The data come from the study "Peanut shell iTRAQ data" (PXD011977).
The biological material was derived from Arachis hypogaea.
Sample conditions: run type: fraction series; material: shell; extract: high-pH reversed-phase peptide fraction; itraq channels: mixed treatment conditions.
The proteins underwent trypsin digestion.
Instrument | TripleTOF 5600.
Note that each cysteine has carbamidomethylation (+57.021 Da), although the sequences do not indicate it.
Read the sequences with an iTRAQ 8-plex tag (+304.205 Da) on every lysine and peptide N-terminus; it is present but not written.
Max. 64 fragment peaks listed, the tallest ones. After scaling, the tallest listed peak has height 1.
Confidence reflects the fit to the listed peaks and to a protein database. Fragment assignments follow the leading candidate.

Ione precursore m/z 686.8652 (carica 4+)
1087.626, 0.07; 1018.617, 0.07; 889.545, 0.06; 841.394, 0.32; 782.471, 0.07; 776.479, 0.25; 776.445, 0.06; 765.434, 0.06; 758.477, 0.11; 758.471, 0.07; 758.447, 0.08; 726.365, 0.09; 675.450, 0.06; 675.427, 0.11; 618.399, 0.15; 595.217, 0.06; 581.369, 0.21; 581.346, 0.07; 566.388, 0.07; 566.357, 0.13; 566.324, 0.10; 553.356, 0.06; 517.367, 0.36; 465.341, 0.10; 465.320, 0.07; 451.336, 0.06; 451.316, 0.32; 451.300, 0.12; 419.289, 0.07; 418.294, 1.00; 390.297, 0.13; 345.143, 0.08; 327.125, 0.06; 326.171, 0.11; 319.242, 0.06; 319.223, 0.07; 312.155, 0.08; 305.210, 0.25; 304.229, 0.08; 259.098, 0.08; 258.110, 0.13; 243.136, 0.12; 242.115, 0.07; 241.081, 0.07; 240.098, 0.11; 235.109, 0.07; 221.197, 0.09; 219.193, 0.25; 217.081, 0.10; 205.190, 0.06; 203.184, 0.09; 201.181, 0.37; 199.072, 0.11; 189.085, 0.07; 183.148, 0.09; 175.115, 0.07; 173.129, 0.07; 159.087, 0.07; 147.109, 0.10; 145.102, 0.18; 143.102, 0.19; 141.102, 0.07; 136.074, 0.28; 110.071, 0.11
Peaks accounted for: 451.316 -> y1 +K, 726.365 -> y3 +CD, 841.394 -> y4 +D, 418.294 -> b1 +I, 517.367 -> b2 +V, 675.427 -> b4 +TG, 776.479 -> b5 +T, 1018.617 -> b7 +LE, 758.471 -> b5-H2O, 1087.626 -> b8-H2O, 390.297 -> a1, 305.210 -> tag ion
Sequence: IVTGTLESLSEQELVDCDK, 90%
Mods: only the fixed ones | Chemical formula: C103[13C]14H198N28[15N]2O42S | Calculated mass: 2743.4411 Da | Intensity explained: 36% | Bond coverage: 8 of 18 | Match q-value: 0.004 | Observed mass: 2743.432 Da